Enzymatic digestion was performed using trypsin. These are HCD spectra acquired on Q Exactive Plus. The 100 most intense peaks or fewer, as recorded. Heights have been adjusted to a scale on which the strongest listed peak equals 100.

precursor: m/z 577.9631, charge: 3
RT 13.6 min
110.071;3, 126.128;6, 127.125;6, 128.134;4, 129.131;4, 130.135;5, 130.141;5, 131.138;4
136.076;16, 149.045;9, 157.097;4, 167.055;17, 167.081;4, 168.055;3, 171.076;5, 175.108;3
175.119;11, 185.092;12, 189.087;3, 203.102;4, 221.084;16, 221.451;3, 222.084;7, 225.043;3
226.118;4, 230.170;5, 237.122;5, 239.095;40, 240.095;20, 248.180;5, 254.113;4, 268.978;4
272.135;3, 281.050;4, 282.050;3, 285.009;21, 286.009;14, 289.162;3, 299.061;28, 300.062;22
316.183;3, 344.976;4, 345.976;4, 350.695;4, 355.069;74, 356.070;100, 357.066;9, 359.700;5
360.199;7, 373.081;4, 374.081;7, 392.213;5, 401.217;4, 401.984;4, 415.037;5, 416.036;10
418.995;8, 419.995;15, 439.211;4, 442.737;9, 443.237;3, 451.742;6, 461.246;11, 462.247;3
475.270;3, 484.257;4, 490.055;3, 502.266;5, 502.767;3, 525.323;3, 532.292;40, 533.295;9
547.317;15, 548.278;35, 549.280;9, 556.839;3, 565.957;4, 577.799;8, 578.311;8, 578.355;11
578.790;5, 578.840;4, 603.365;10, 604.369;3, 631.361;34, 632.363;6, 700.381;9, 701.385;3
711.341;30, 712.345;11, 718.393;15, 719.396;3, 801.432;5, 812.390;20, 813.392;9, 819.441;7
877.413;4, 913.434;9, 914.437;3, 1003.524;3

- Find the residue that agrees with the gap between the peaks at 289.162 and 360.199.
  Observed 71.037, residue mass 71.037, matched to alanine (A).

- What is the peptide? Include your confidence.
  [TMT6plex]-GSTGVSTTTYSTANR [almost certain]

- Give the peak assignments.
  126.128 -> reporter ion, 127.125 -> reporter ion, 128.134 -> reporter ion, 129.131 -> reporter ion, 130.135 -> reporter ion, 130.141 -> reporter ion, 131.138 -> reporter ion, 136.076 -> imm(Y), 175.119 -> y1+, 230.170 -> whole tag, 272.135 -> y2-NH3+, 289.162 -> y2+, 360.199 -> y3+, 443.237 -> y4-H2O+, 461.246 -> y4+, 462.247 -> y4+ iso1, 475.270 -> b3+, 532.292 -> b4+, 533.295 -> b4+ iso1, 548.278 -> y5+, 549.280 -> y5+ iso1, 603.365 -> a5+, 604.369 -> a5+ iso1, 631.361 -> b5+, 632.363 -> b5+ iso1, 700.381 -> b6-H2O+, 701.385 -> b6-H2O+ iso1, 711.341 -> y6+, 712.345 -> y6+ iso1, 718.393 -> b6+, 719.396 -> b6+ iso1, 801.432 -> b7-H2O+, 812.390 -> y7+, 813.392 -> y7+ iso1, 819.441 -> b7+, 913.434 -> y8+, 914.437 -> y8+ iso1, 1003.524 -> b9-H2O+

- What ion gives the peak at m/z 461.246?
  mz=461.246; ion=y4+; description=the last 4 residues (TANR), charge 1+

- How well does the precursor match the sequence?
  The calculated value is m/z 577.9619, and the resulting error is +2.1 ppm.

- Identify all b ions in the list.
  b3, b4, b5, b6 and b7.